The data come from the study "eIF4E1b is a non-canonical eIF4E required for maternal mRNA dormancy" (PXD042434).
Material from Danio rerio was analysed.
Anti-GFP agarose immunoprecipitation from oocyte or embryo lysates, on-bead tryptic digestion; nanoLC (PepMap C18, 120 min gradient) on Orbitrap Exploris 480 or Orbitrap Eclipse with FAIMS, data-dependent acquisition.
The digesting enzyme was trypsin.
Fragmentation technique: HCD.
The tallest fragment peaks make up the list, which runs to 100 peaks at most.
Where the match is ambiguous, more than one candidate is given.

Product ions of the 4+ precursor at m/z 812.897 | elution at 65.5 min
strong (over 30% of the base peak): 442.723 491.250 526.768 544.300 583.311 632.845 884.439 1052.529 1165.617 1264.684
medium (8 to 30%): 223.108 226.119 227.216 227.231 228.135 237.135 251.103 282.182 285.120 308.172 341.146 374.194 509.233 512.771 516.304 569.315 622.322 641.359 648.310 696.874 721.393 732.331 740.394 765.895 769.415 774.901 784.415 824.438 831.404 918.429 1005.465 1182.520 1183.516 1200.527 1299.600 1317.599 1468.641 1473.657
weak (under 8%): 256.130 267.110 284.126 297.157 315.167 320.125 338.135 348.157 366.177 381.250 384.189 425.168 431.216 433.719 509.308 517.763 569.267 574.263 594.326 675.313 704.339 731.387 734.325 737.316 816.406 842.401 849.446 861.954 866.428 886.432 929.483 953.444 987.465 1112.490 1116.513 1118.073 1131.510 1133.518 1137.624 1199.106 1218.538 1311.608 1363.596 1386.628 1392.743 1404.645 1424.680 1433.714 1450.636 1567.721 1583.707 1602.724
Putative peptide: VHHGLPQDPAIVQSSVGTSSVHYPSQSSYSP
Confidence in the match: very high
Theoretical neutral mass: 3247.5534 Da; Explained intensity: 69%; Cleavages seen: 16 of 30; From protein: Zgc:55673 protein (lsm14b, A8E580); Position in protein: 83-113; Protein's organism: Danio rerio; Cleavage: one end was not made by the enzyme; Order not shown by the fragments: V1-H2, S15-V16, T18-Y23, P24-P31
Peak annotations:
526.768	b10 2+
884.439	b8
583.311	b11 2+
544.300	b5
1052.529	b10
1165.617	b11
632.845	b12 2+
491.250	b9 2+
1264.684	b12
442.723	b8 2+
696.874	b13 2+
341.146	int(PQD)
774.901	b15-H2O 2+
251.103	int(SY)
374.194	b3
824.438	b16-H2O 2+
228.135	int(VQ)
769.415	b7
740.394	b14 2+
223.108	int(SY-CO)
282.182	int(PAI)
237.135	b2
516.304	a5
622.322	int(PQDPAI)
509.233	int(PQDPA)
641.359	b6
226.119	int(PQ)
308.172	int(HGL)
431.216	b4
731.387	b14-H2O 2+
509.308	int(PAIVQ)
338.135	int(SSY)
1137.624	a11
284.126	int(DPA)
1392.743	b13
348.157	y3-H2O
381.250	int(PAIV)
737.316	y7-H2O
320.125	int(SSY-H2O)
866.428	b8-H2O
861.954	b17 2+
1583.707	y15
297.157	int(VQS-H2O)
517.763	b10-H2O 2+
315.167	int(VQS)
1199.106	b23 2+
433.719	b8-H2O 2+
425.168	int(SSYS)